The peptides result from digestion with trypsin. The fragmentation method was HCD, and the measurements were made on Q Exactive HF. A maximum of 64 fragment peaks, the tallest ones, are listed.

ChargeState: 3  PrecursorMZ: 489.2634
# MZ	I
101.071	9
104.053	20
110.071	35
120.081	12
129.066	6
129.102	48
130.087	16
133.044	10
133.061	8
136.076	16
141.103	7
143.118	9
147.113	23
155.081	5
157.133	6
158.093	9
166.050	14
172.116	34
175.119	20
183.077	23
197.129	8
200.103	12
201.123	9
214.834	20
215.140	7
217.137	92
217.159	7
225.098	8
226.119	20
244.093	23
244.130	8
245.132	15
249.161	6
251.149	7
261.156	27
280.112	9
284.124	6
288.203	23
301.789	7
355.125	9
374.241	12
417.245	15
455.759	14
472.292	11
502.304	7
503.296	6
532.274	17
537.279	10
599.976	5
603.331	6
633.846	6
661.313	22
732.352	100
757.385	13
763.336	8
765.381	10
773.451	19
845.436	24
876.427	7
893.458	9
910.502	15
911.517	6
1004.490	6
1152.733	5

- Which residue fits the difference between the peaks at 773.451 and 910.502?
  The spacing of 137.051 matches histidine (H), whose residue mass is 137.059.

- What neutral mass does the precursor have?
  It is 1464.768 Da, since (m/z − 1.00728) × 3 gives that value.

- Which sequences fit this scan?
  AQDQLHSALQLNK
Conf.: almost certain

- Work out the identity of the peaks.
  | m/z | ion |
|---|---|
| 101.071 | immonium Q |
| 110.071 | immonium H |
| 129.102 | y1-H2O |
| 130.087 | y1-NH3 |
| 147.113 | y1 |
| 183.077 | b2-NH3 |
| 200.103 | b2 |
| 244.130 | y2-NH3 |
| 261.156 | y2 |
| 374.241 | y3 |
| 455.759 | y8++ |
| 502.304 | y4 |
| 503.296 | y9-H2O++ |
| 633.846 | y11++ |
| 763.336 | b7-NH3 |
| 773.451 | y7 |
| 910.502 | y8 |
Likely also present: MLAEDELR (2+), giving y1 175.119, b2 245.132, y2 288.203, y3 417.245, y4 532.274, y5 661.313, y6 732.352, y7 845.436